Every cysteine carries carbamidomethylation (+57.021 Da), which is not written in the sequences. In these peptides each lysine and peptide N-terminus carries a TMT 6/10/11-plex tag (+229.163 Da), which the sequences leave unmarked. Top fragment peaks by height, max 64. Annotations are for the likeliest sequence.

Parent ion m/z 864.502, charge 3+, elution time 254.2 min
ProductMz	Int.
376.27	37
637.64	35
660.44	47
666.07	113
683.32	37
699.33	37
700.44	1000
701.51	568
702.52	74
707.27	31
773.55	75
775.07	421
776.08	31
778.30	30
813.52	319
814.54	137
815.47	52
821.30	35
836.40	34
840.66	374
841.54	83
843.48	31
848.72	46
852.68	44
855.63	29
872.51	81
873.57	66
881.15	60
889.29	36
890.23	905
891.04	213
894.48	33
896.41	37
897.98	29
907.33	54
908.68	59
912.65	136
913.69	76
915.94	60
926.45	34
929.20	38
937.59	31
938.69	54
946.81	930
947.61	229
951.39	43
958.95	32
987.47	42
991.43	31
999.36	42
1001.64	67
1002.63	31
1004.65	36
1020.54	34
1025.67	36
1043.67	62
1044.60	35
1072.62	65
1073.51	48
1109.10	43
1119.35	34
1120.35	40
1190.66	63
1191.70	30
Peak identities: y1 +K at 376.27, y4 +PLN at 700.44, y5 +L at 813.52, y6 +V at 912.65, y7 +M at 1043.67, y8 +F at 1190.66, b4 at 660.44, b5 +I at 773.55, b6 +V at 872.51, b7 +E at 1001.64, b8 +A at 1072.62, b12^2+ at 666.07, b14^2+ +AF at 775.07, b15^2+ +M at 840.66, b16^2+ +V at 890.23, b17^2+ +L at 946.81, y7-H2O at 1025.67, y5 iso1 at 814.54, y6 iso1 at 913.69, b7 iso1 at 1002.63, y7 iso1 at 1044.60, b8 iso1 at 1073.51, y8 iso1 at 1191.70
Leading candidate: FLAVIVEASGGGAFMVLPLNK, probability 0.99
Molecular formula: C116[13C]8H201N25[15N]2O30S
Theoretical neutral mass: 2590.4962 Da
Backbone bonds with an ion: 12 of 20
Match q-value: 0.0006
Source protein: Coronin-1B (Coro1b, O89046)
Protein positions: 47-67
Taxon: Rattus norvegicus
Neutral mass: 2590.484 Da
Stretches of unproven order: F1-V4, S9-G12, P18-N20

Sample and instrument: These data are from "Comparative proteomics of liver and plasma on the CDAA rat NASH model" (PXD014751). The sample was sourced from Rattus norvegicus. Experimental condition: strain: Han Wistar (RjHan:WI); time: 12 weeks on diet; diet: CDAA and CSAA animals mixed in one TMT plex. Protease: trypsin. The measurements used Orbitrap Fusion Lumos as the mass spectrometer and CID for fragmentation. Fragments were measured at unit resolution, so match them within 0.5 m/z.